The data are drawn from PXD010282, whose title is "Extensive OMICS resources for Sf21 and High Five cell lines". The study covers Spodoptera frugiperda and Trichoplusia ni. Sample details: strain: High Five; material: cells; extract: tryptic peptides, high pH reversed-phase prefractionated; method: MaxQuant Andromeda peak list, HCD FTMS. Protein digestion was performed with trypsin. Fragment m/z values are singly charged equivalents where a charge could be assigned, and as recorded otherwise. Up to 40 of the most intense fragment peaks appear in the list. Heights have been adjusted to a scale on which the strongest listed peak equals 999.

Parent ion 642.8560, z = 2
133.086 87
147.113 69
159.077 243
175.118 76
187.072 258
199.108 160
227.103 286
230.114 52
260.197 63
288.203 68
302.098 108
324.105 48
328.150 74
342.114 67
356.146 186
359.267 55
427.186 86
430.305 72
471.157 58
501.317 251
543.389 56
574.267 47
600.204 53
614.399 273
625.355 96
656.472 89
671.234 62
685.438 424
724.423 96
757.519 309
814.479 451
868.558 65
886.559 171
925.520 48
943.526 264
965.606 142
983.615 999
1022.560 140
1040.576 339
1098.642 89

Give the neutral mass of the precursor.
With 1.00728 as the proton mass, (m/z − 1.00728) × 2 = 1283.697 Da.

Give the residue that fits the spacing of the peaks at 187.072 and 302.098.
The two peaks differ by 115.026; this matches aspartate (D), residue mass 115.027.

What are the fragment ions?
983.615 = y9; 757.519 = y7; 227.103 = PE internal; 187.072 = b2; 159.077 = a2; 886.559 = y8; 199.108 = PE-CO internal; 965.606 = y9-H2O; 302.098 = b3; 625.355 = PETLLA internal; 656.472 = y6; 1098.642 = y10; 328.150 = PET internal; 430.305 = y4; 147.113 = y1; 868.558 = y8-H2O; 260.197 = y2; 543.389 = y5; 359.267 = y3

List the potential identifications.
DADPETLLAVIK - confident

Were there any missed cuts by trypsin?
Zero missed sites.

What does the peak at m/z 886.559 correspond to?
Ion: y8. m/z: 886.559. Corresponds to the last 8 residues (ETLLAVIK), charge 1+.

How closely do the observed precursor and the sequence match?
Theory gives m/z 642.8559; the error is then +0.1 ppm.

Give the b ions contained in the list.
b2 and b3.